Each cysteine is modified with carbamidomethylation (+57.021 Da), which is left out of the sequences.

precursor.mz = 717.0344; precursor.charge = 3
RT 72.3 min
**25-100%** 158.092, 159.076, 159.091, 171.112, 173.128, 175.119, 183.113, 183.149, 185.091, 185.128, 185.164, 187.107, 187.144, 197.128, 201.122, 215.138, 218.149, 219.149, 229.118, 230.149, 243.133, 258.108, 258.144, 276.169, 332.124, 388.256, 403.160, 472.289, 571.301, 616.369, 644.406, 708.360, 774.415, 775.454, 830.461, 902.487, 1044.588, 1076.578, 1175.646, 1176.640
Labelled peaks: 185.091 b2-H2O+, 201.122 y2-NH3+, 218.149 y2+, 388.256 y4+, 616.369 y6+, 830.461 y8+, 1044.588 y10+
Matches:
1. TTLSNSGDTDLTIDVLDGLAK (fairly confident)
Chemical formula: C90H153N23O37
Theoretical neutral mass: 2148.0798 Da
Bond coverage: 5 of 20
Taxon: Phaeodactylum tricornutum
Measured neutral mass: 2148.081 Da
Order not shown by the fragments: T1-L11, T12-I13, D14-V15, L16-D17, G18-L19, A20-K21

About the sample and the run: Derived from Phaeodactylum tricornutum. The proteins were cleaved with trypsin. The experiment used Q Exactive Plus as its mass spectrometer.